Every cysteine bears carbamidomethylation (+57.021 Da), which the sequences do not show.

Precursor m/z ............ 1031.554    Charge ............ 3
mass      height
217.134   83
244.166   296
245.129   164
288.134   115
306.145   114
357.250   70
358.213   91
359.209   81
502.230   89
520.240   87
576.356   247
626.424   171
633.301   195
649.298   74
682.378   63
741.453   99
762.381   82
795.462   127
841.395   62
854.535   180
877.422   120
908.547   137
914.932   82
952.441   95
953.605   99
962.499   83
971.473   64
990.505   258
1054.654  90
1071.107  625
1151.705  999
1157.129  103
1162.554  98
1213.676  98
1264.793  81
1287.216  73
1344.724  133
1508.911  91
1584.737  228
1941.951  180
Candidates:
  FGTVDFLGDPRESYPFLPTVIDGVLLPK: 99%
Mods: none
Calculated monoisotopic mass: 3091.6270 Da
Backbone bonds with an ion: 17 of 27
Source protein: Liver carboxylesterase 1 (Ces1, Q8VCC2)
Protein positions: 302-329
Order not fixed by the main ion series: F1-T3, G8-D9, P10-Y14, G23-L25, P27-K28
Peak identities:
m/z 217.13: int PF-CO
m/z 244.17: y2
m/z 245.13: int PF
m/z 288.13: b3-H2O
m/z 306.15: b3
m/z 357.25: y3
m/z 358.21: int PFL
m/z 502.23: b5-H2O
m/z 520.24: b5
m/z 576.36: y11++
m/z 626.42: y6
m/z 633.30: int PRESY
m/z 649.30: b6-H2O
m/z 741.45: y7
m/z 762.38: b7-H2O
m/z 841.40: b15++
m/z 854.54: y8
m/z 914.93: b16++
m/z 952.44: b9
m/z 953.61: y9
m/z 971.47: b17++
m/z 1054.65: y10
m/z 1071.11: y19++
m/z 1151.71: y11
m/z 1157.13: y21++
m/z 1213.68: y22++
m/z 1264.79: y12
m/z 1287.22: y23++
m/z 1344.72: y24++
m/z 1508.91: y14
m/z 1584.74: b14
m/z 1941.95: b17

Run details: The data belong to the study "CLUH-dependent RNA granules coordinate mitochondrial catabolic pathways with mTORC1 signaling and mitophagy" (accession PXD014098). Material from Mus musculus was analysed. Sample details: material: primary hepatocytes; genotype: liver-specific Cluh knockout. Protease for the digest: trypsin. Setup: Q Exactive, HCD.